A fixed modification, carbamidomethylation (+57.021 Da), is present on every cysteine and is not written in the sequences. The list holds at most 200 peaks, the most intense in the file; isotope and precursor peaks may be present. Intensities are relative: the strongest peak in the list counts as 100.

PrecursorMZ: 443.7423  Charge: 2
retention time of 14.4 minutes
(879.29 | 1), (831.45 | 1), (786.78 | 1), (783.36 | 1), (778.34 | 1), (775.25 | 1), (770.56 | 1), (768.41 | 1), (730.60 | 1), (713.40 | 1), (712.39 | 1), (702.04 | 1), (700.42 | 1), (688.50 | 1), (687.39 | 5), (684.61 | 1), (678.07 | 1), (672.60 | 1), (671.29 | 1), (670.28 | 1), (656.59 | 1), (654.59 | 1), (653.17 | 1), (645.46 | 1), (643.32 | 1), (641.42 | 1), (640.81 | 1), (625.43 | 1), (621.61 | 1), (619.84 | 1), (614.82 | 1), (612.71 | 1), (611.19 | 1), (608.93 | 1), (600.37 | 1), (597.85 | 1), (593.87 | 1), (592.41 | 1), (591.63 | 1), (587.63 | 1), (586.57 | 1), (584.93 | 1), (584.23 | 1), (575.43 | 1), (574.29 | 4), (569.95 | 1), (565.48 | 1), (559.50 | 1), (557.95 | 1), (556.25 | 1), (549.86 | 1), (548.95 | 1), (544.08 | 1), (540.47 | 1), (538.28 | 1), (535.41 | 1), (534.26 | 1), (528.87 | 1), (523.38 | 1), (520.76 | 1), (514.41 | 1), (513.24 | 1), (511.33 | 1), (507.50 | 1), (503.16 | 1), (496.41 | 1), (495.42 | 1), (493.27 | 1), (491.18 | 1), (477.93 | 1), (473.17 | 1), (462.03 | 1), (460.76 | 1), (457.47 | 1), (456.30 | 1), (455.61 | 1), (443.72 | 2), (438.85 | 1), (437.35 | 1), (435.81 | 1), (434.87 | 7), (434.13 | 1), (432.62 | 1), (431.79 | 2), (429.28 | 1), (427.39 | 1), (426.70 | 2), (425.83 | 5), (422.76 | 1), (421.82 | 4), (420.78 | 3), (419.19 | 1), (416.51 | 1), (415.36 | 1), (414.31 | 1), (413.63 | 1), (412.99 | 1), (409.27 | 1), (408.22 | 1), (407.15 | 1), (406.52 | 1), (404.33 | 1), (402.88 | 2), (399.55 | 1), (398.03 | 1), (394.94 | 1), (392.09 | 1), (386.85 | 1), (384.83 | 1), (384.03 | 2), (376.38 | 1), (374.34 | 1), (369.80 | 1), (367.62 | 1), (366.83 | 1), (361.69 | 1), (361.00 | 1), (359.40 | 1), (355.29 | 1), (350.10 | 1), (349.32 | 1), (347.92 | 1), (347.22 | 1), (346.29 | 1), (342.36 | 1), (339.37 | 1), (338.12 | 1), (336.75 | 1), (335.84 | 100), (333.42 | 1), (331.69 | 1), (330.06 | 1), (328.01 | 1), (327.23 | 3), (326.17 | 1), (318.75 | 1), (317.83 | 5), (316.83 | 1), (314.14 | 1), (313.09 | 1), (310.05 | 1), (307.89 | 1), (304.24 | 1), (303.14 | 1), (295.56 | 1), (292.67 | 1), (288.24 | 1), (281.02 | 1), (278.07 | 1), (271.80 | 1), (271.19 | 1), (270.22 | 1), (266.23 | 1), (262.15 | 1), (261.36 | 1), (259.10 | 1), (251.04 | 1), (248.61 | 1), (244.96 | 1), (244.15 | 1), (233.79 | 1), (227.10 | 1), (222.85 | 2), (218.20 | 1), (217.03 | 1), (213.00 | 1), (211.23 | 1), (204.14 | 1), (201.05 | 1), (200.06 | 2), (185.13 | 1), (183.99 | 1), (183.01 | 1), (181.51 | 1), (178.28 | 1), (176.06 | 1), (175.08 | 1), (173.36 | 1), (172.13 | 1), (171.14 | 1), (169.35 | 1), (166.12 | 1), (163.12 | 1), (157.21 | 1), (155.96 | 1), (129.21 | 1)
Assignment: AQLAEAQR
P(correct): 90%
Elemental formula: C36H63N13O13
Precursor mass error: +3.6 ppm
Share of listed intensity explained: 9%
Cleavages seen: 2 of 7
Measured neutral mass: 885.470 Da
Residues whose order the peaks leave open: A1-Q2, A4-R8
Identified fragments:
parent-H2O^2: 434.87
y5: 574.29
y5 M+1: 575.43
y6: 687.39
y6 M+1: 688.50

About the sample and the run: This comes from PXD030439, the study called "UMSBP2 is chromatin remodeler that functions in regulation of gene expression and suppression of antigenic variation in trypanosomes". Derived from Trypanosoma brucei. Recorded for this sample: material: cell lysate; treatment: affinity pull-down with TbUMSBP2 bait; extract: high-salt eluate, SDS-PAGE gel band, tryptic digest. The peptides result from digestion with trypsin. Acquired on LTQ Orbitrap with CID. Fragment tolerance: 0.5 m/z.